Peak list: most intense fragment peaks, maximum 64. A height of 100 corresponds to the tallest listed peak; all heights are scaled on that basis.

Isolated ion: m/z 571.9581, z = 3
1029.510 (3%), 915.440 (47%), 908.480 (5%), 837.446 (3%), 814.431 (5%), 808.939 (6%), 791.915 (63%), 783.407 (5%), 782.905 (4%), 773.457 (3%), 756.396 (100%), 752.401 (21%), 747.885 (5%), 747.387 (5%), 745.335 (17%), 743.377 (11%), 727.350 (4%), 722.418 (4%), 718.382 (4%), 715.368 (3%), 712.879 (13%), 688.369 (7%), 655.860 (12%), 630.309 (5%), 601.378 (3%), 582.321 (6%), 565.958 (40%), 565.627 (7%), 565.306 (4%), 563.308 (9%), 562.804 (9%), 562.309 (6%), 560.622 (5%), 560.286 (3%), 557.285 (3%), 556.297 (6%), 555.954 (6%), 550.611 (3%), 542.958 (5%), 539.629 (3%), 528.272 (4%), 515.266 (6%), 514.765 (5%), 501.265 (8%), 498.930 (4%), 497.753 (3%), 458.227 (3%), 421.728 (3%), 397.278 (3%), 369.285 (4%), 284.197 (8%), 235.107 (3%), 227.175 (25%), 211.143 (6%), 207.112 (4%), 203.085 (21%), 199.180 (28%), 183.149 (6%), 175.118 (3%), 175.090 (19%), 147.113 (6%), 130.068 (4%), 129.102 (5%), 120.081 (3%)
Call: MASNFNDIVKQGYVK
Assignment confidence: 0.99
Formula: C76H120N20O23S
Theoretical neutral mass: 1712.8556 Da
Precursor error: -1.8 ppm
Observed mass: 1712.852 Da
Residues whose order the peaks leave open: N6-V9, K10-V14
Annotated peaks:
1029.510 (3%) <?>, 915.440 (47%) <?>, 908.480 (5%) <?>, 837.446 (3%) <?>, 814.431 (5%) <?>, 808.939 (6%) <?>, 791.915 (63%) <y14++>, 783.407 (5%) <y14-NH3++>, 782.905 (4%) <y14-H2O++>, 773.457 (3%) <?>, 756.396 (100%) <y13++>, 752.401 (21%) <?>, 747.885 (5%) <y13-NH3++>, 747.387 (5%) <y13-H2O++>, 745.335 (17%) <?>, 743.377 (11%) <?>, 727.350 (4%) <?>, 722.418 (4%) <y6>, 718.382 (4%) <?>, 715.368 (3%) <?>, 712.879 (13%) <y12++>, 688.369 (7%) <?>, 655.860 (12%) <y11++>, 630.309 (5%) <?>, 601.378 (3%) <?>, 582.321 (6%) <y10++>, 565.958 (40%) <p-H2O+++>, 565.627 (7%) <?>, 565.306 (4%) <?>, 563.308 (9%) <?>, 562.804 (9%) <?>, 562.309 (6%) <?>, 560.622 (5%) <?>, 560.286 (3%) <?>, 557.285 (3%) <?>, 556.297 (6%) <?>, 555.954 (6%) <?>, 550.611 (3%) <?>, 542.958 (5%) <?>, 539.629 (3%) <?>, 528.272 (4%) <?>, 515.266 (6%) <?>, 514.765 (5%) <?>, 501.265 (8%) <?>, 498.930 (4%) <?>, 497.753 (3%) <?>, 458.227 (3%) <?>, 421.728 (3%) <?>, 397.278 (3%) <?>, 369.285 (4%) <?>, 284.197 (8%) <?>, 235.107 (3%) <?>, 227.175 (25%) <?>, 211.143 (6%) <?>, 207.112 (4%) <?>, 203.085 (21%) <b2>, 199.180 (28%) <?>, 183.149 (6%) <?>, 175.118 (3%) <?>, 175.090 (19%) <a2>, 147.113 (6%) <y1>, 130.068 (4%) <?>, 129.102 (5%) <y1-H2O>, 120.081 (3%) <Imm-F>

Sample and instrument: Sample details: run type: standard. The method of fragmentation was HCD. Source: synthetic peptides.